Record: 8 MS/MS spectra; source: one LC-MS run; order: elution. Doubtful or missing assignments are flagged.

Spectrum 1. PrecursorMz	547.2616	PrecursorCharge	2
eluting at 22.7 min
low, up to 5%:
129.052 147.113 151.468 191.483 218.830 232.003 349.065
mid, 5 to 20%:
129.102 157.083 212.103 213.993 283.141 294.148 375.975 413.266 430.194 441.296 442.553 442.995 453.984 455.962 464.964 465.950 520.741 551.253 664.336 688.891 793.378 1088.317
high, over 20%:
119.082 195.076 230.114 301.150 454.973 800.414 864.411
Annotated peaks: 147.113: y1 +K, 294.148: y2 +M(ox), 551.253: y4 +QE, 664.336: y5 +I, 793.378: y6 +E, 864.411: y7 +A, 230.114: b2 +TQ, 301.150: b3 +A, 430.194: b4 +E, 129.102: y1-H2O, 800.414: y7-CH4SO, 212.103: b2-H2O, 283.141: b3-H2O
Possible identities:
- TQAEIQEM(ox)K: 0.98
PTMs: oxidation on M8
Mass error: -3.2 ppm
Cleavages seen: 6 of 8
Protein match: Syncoilin (SYNC, Q9H7C4)
Protein positions: 364-372
Observed mass: 1092.509 Da

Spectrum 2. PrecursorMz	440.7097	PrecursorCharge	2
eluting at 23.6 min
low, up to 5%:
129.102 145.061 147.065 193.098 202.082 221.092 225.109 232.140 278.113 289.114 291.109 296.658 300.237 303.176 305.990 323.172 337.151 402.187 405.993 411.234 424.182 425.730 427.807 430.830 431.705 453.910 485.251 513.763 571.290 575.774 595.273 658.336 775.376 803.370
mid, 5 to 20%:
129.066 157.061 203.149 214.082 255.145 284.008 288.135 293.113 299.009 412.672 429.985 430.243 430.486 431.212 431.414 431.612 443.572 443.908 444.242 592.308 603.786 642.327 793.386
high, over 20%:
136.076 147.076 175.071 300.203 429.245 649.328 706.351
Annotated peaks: 232.140: y2 +GR, 592.308: y5 +GM(ox)R, 296.658: y5 2+, 649.328: y6 +G, 706.351: y7 +G, 793.386: y8 +S, 175.071: b2 +SS, 289.114: b4 +GG, 288.135: y5-NH3 2+, 775.376: y8-H2O, 157.061: b2-H2O, 214.082: b3-H2O, 147.076: a2, 431.705: p-H2O 2+
Possible identities:
- SSGGGM(ox)RGR: 0.80
Observed mass: 879.405 Da

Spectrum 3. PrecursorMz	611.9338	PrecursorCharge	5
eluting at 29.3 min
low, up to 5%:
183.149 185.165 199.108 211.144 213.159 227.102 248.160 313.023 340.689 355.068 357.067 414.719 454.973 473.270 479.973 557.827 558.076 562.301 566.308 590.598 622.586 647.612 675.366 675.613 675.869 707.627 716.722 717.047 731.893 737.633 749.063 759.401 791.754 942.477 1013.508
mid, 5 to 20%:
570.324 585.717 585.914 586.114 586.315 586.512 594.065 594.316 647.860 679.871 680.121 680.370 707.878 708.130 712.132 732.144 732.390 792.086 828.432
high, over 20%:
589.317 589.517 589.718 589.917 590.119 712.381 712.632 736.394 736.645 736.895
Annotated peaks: 248.160: y2 +TK, 473.270: y4 +PQ, 570.324: y5 +P, 589.317: y25 5+, 211.144: b2 +IP, 680.370: y6-H2O, 340.689: y6-H2O 2+, 183.149: a2, 589.517: y25 5+ isotope, 589.718: y25 5+ 2nd isotope, 589.917: y25 5+ 3rd isotope
Possible identities:
- IPEETEEPIRPRPPRPKPTHQPPQTK: 0.60
Observed mass: 3054.633 Da

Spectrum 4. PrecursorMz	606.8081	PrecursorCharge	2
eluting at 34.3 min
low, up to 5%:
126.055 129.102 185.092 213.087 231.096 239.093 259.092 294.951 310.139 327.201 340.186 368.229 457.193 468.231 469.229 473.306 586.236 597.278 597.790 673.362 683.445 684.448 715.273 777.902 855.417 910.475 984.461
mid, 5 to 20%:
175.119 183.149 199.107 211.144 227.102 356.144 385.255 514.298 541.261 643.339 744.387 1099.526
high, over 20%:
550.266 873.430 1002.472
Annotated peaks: 175.119: y1 +R, 385.255: y3 +PI, 514.298: y4 +E, 643.339: y5 +E, 744.387: y6 +T, 873.430: y7 +E, 1002.472: y8 +E, 1099.526: y9 +P, 550.266: y9 2+, 211.144: b2 +IP, 340.186: b3 +E, 469.229: b4 +E, 368.229: y3-NH3, 855.417: y7-H2O, 984.461: y8-H2O, 541.261: y9-H2O 2+, 183.149: a2, 199.107: internal-PE-CO, 213.087: internal-ET-H2O, 227.102: internal-PE, 231.096: internal-ET, 259.092: internal-EE, 356.144: internal-PEE, 457.193: internal-PEET, 586.236: internal-PEETE, 715.273: internal-PEETEE
Possible identities:
- IPEETEEPIR: 0.99
PTMs: none
Mass error: -1.4 ppm
Cleavages seen: 8 of 9
Protein match: Anthrax toxin receptor 2 (ANTXR2, P58335)
Protein positions: 418-427
Observed mass: 1211.602 Da

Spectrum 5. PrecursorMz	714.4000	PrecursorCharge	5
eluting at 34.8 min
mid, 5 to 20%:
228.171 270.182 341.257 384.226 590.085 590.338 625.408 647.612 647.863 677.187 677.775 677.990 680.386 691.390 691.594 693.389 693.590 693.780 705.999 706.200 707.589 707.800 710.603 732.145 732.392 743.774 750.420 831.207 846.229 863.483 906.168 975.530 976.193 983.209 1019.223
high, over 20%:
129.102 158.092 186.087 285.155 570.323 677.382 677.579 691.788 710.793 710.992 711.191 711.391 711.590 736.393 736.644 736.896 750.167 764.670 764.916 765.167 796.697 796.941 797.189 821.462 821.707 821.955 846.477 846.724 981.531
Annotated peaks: 570.323: y5, 906.168: y23 3+, 981.531: y25 3+ +PE, 1019.223: y26 3+ +I, 677.187: y29 5+ +VVK, 691.390: y30 5+ +A, 186.087: b2 +NA, 285.155: b3 +V, 384.226: b4 +V, 625.408: b6 +KI, 129.102: y1-H2O, 680.386: y6-H2O, 158.092: a2, 710.603: p-H2O 5+, 710.793: p-NH3 5+, 677.382: y29 5+ isotope, 677.579: y29 5+ 2nd isotope, 677.775: y29 5+ 3rd isotope, 691.594: y30 5+ isotope, 710.992: p-NH3 5+ isotope, 711.191: p-NH3 5+ 2nd isotope, 711.391: p-NH3 5+ 3rd isotope
Possible identities:
- NAVVKIPEETEEPIRPRPPRPKPTHQPPQTK with an M+1 precursor: 0.60
Observed mass: 3566.964 Da (M+1 peak)

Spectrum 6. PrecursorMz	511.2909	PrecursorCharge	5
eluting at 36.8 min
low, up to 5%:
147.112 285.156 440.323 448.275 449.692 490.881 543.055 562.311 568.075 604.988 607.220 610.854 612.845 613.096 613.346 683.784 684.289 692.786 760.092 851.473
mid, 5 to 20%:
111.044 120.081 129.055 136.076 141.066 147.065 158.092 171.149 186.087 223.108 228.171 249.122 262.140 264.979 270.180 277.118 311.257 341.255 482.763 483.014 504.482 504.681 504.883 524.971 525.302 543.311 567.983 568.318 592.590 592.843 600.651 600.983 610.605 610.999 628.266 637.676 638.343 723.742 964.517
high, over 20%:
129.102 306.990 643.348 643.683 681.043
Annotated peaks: 147.112: y1 +K, 448.275: y11 3+, 524.971: y13 3+ +TE, 851.473: y14 2+ +E, 567.983: y14 3+, 610.999: y15 3+ +E, 964.517: y16 2+ +P, 643.348: y16 3+, 681.043: y17 3+ +I, 723.742: y18 3+ +K, 186.087: b2 +NA, 285.156: b3 +V, 129.102: y1-H2O, 158.092: a2, 270.180: internal-AVV, 341.255: internal-VKI, 440.323: internal-VVKI, 525.302: y13 3+ isotope, 568.318: y14 3+ isotope, 643.683: y16 3+ isotope
Possible identities:
- NAVVKIPEETEEPIRPRPPRPK: 0.90
PTMs: none
Mass error: -2.1 ppm
Cleavages seen: 10 of 21
Protein match: Anthrax toxin receptor 2 (ANTXR2, P58335)
Protein positions: 413-434
Observed mass: 2551.418 Da

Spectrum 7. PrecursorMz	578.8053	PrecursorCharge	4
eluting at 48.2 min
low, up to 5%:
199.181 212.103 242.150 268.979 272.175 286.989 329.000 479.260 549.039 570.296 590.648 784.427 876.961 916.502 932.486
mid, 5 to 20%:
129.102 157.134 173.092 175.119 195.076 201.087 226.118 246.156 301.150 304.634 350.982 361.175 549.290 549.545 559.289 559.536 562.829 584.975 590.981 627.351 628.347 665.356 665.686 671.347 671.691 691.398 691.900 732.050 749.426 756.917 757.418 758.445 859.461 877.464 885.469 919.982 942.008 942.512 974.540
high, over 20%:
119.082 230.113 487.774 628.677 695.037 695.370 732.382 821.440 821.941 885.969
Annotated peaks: 175.119: y1 +R, 246.156: y2 +A, 784.427: y7, 562.829: y10 2+ +ALR, 627.351: y11 2+ +E, 691.398: y12 2+ +K, 756.917: y13 2+ +M, 821.440: y14 2+ +E, 885.469: y15 2+ +Q, 590.648: y15 3+, 942.008: y16 2+ +I, 628.347: y16 3+, 695.037: y18 3+ +AE, 230.113: b2 +TQ, 301.150: b3 +A, 876.961: y15-NH3 2+, 212.103: b2-H2O, 628.677: y16 3+ isotope, 691.900: y12 2+ isotope, 695.370: y18 3+ isotope, 757.418: y13 2+ isotope, 821.941: y14 2+ isotope, 877.464: y15-NH3 2+ isotope, 885.969: y15 2+ isotope, 942.512: y16 2+ isotope
Possible identities:
- TQAEIQEMKEALRPLQAEAR: 0.99
PTMs: none
Mass error: -1.4 ppm
Cleavages seen: 12 of 19
Protein match: Syncoilin (SYNC, Q9H7C4)
Protein positions: 364-383
Observed mass: 2311.192 Da

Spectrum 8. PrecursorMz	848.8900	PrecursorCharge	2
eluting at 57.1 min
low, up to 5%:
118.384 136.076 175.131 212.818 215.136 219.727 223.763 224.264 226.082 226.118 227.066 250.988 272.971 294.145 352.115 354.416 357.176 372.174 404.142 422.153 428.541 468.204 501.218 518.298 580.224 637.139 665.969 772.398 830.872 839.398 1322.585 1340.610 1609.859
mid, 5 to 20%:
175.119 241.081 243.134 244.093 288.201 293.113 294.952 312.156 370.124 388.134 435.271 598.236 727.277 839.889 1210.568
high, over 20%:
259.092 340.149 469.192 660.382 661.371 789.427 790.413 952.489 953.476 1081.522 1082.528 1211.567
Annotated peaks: 175.119: y1 +R, 288.201: y2 +L, 435.271: y3 +F, 661.371: y5 +PQ(deam), 790.413: y6 +E, 953.476: y7 +Y, 1082.528: y8 +E, 1211.567: y9 +E, 1340.610: y10 +E, 244.093: b2 +QD, 357.176: b3 +L, 772.398: y6-H2O, 1322.585: y10-H2O, 226.082: b2-H2O, 227.066: b2-NH3, 340.149: b3-NH3, 468.204: b4-H2O, 469.192: b4-NH3, 598.236: b5-NH3, 727.277: b6-NH3, 839.889: p-H2O 2+, 241.081: internal-EE-H2O, 243.134: internal-LE, 259.092: internal-EE, 293.113: internal-EY, 370.124: internal-EEE-H2O, 388.134: internal-EEE, 501.218: internal-LEEE, 136.076: Imm-Y
Possible identities:
- QDLEEEYEPQ(deam)FLR: 0.99
PTMs: deamidation on Q10
Mass error: +1.6 ppm
Cleavages seen: 10 of 12
Protein match: Syncoilin (SYNC, Q9H7C4)
Protein positions: 337-349
Observed mass: 1695.765 Da

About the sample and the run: The sample is from Homo sapiens. Proteins were proteolysed with trypsin. Ions fragmented via HCD.